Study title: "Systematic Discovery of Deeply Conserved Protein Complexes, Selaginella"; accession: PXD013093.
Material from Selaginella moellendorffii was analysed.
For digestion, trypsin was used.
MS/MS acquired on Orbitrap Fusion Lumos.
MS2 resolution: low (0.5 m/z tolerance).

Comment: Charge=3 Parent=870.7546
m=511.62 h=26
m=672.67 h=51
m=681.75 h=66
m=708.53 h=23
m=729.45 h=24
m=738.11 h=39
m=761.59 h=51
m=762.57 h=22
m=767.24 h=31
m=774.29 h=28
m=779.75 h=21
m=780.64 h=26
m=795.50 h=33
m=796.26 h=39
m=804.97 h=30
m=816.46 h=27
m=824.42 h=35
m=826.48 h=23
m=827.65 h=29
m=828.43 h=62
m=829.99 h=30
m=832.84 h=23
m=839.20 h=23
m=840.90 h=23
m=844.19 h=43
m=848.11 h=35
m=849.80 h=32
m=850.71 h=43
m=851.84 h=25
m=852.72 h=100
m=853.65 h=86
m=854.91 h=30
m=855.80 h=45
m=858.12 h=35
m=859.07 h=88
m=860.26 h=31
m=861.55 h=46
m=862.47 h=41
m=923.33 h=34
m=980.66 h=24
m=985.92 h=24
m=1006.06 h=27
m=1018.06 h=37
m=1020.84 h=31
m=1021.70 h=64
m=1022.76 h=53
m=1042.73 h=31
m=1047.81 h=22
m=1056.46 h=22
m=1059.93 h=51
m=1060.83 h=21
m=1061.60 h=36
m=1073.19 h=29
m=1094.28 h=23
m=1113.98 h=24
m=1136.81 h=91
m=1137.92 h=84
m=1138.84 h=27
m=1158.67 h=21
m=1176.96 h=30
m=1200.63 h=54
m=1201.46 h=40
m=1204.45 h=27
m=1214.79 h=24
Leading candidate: no reliable match